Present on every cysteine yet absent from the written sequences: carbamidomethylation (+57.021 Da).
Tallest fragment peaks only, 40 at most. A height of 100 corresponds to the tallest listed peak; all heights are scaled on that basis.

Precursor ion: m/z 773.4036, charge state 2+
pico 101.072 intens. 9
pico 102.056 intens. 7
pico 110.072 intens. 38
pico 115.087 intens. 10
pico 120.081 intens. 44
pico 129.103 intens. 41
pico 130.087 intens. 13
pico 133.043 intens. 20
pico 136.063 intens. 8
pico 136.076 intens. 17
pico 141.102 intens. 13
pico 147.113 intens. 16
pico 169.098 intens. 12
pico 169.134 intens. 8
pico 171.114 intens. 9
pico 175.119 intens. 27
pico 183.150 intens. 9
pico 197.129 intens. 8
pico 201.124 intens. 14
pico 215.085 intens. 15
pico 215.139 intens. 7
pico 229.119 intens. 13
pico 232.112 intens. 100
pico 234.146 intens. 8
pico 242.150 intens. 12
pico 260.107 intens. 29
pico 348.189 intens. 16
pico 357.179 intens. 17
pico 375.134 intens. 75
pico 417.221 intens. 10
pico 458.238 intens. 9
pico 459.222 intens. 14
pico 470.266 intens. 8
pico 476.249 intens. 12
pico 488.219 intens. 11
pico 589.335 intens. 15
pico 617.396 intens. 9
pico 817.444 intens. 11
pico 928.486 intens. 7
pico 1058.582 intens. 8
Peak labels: Q immonium 101.072, y1-H2O 129.103, y1-NH3 130.087, a1 133.043, y1 147.113, internal DI-CO 201.124, internal DI 229.119, a2 232.112, y2 234.146, internal LQ 242.150, b2 260.107, y3 348.189, internal LQD 357.179, b3 375.134, y4-H2O 458.238, y4-NH3 459.222, internal DILQ 470.266, y4 476.249, b4 488.219, y5 589.335, y7 817.444, y8-NH3 928.486, y9 1058.582
Plausible peptides:
1) CVDILQDILQNSK (secure)
Precursor error: +3.8 ppm | Share of listed intensity explained: 66% | Protein: Mitochondrial-processing peptidase subunit beta (pep, P11913) | Residues: 136-148 | Protein's organism: Neurospora crassa | Order not shown by the fragments: C1-V2, L5-Q6, D7-I8

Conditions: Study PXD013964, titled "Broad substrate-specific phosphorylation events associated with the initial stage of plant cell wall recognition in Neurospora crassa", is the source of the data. Source species: Neurospora crassa. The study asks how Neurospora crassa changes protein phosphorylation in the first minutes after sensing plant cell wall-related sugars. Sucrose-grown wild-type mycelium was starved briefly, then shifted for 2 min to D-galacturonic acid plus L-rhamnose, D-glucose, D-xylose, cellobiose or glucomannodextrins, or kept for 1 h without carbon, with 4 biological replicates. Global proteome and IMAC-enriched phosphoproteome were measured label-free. The sample: strain: FGSC 2489; genotype: wild type; medium: Vogel's salts, pre-grown on 2% sucrose; treatment: glucomannodextrins; dose: 2 mM; time: 2 minute; extract: IMAC phosphopeptide enrichment. Protein cleavage by trypsin. These spectra were measured on Q Exactive.